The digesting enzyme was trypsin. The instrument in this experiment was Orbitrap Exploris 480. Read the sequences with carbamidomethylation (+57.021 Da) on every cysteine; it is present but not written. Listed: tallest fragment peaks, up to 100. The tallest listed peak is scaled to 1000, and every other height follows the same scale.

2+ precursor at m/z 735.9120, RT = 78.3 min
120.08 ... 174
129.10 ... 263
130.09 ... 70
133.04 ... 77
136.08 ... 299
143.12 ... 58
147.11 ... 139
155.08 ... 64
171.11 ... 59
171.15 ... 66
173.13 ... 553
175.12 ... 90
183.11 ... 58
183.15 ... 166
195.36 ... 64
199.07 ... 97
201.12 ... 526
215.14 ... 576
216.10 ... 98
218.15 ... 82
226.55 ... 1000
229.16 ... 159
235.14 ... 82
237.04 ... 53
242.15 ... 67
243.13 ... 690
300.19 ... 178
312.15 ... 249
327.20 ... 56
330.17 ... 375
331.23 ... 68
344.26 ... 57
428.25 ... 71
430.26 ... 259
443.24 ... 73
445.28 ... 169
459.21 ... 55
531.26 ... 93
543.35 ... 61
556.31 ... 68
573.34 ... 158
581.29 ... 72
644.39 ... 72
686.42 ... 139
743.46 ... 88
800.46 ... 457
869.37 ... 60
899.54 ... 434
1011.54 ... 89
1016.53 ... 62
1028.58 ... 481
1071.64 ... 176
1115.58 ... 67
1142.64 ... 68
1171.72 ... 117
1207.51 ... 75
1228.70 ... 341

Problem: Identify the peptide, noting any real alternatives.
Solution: LESLEVNLQNLAK
Certainty: 0.99

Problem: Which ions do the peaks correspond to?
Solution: y1-H2O at 129.10 | y1-NH3 at 130.09 | y1 at 147.11 | y2-NH3 at 201.12 | a2 at 215.14 | y2 at 218.15 | int LQ at 242.15 | b2 at 243.13 | b3-H2O at 312.15 | int VNL at 327.20 | b3 at 330.17 | y3 at 331.23 | y4-NH3 at 428.25 | b4 at 443.24 | y4 at 445.28 | y5-NH3 at 556.31 | y5 at 573.34 | y6 at 686.42 | y7 at 800.46 | y8 at 899.54 | y9-NH3 at 1011.54 | y9 at 1028.58 | y11 at 1228.70

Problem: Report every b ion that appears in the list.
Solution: b2, b3 and b4.

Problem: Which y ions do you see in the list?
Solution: y1, y2, y3, y4, y5, y6, y7, y8, y9 and y11.

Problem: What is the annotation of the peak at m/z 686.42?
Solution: The peak at m/z 686.42 comes from y6, that is, the last 6 residues (LQNLAK), charge 1+.

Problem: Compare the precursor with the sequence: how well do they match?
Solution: The calculated m/z comes out at 735.9118, for an error of +0.3 ppm.